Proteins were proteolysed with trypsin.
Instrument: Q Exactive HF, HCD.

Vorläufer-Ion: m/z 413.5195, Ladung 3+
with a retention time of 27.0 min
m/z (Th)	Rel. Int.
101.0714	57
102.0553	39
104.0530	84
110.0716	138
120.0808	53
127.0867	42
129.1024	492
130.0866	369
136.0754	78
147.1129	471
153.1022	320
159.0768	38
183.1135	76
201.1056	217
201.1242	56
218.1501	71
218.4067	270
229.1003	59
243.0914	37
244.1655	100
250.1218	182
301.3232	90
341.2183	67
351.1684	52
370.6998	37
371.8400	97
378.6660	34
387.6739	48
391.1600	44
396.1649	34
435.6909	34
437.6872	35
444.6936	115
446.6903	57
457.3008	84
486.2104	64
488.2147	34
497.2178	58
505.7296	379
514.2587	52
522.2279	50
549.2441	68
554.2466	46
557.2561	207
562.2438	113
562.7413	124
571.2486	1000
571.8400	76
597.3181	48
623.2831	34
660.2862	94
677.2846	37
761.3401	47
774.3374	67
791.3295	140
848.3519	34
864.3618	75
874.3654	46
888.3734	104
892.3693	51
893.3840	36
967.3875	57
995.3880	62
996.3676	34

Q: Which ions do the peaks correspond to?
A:
* 101.0714 = Q immonium
* 104.0530 = M immonium
* 129.1024 = y1-H2O
* 130.0866 = y1-NH3
* 147.1129 = y1
* 159.0768 = internal TG
* 201.1056 = a2
* 229.1003 = b2
* 250.1218 = y2
* 351.1684 = y3
* 378.6660 = b7-H2O++
* 387.6739 = b7++
* 391.1600 = internal MCR
* 435.6909 = b8-H2O++
* 444.6936 = b8++
* 486.2104 = b9-H2O++
* 488.2147 = b4
* 497.2178 = y9-NH3++
* 505.7296 = y9++
* 522.2279 = y5
* 562.2438 = y10-H2O++
* 562.7413 = y10-NH3++
* 571.2486 = y10++
* 623.2831 = y6
* 774.3374 = b7
* 888.3734 = b8

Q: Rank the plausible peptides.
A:
1. PMCRQTGNTCK, 0.99

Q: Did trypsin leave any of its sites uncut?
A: Missed sites: 1, after R4.

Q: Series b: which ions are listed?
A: b2, b4, b7 and b8.